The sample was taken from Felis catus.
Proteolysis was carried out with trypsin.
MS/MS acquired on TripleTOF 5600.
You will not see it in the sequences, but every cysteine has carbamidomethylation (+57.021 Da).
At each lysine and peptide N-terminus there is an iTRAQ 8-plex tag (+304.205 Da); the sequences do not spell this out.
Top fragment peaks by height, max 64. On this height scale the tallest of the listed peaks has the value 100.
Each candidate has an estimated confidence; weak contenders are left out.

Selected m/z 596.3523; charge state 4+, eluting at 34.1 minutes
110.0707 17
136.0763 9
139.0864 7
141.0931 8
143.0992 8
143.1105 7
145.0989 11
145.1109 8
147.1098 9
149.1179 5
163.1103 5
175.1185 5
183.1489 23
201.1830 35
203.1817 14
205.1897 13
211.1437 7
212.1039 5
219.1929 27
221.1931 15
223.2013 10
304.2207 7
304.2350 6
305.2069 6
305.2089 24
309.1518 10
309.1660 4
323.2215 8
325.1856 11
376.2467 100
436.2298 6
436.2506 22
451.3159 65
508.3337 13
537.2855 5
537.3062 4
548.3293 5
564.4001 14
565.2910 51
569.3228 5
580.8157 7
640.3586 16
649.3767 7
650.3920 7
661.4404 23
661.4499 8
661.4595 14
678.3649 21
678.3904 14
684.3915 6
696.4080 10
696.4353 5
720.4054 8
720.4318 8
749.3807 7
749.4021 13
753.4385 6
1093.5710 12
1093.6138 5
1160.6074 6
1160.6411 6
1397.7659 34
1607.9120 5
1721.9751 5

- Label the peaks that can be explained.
  * 305.2089 = tag ion
* 325.1856 = internal PLN
* 436.2506 = b1
* 451.3159 = y1
* 537.3062 = a2
* 564.4001 = y2
* 565.2910 = b2
* 649.3767 = internal TKD
* 650.3920 = a3
* 661.4595 = y3
* 678.3904 = b3
* 749.4021 = b4
* 1397.7659 = b7
* 1607.9120 = b9
* 1721.9751 = b10

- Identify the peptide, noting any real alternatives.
  - MEIATKDPLNPIK (confidence 99%)

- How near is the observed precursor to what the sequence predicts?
  The m/z calculates to 596.3603, so the error is -13.4 ppm.

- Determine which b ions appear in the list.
  b1, b2, b3, b4, b7, b9 and b10.

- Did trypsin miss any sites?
  Count: 1. Location: after K6.

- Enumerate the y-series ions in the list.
  y1, y2 and y3.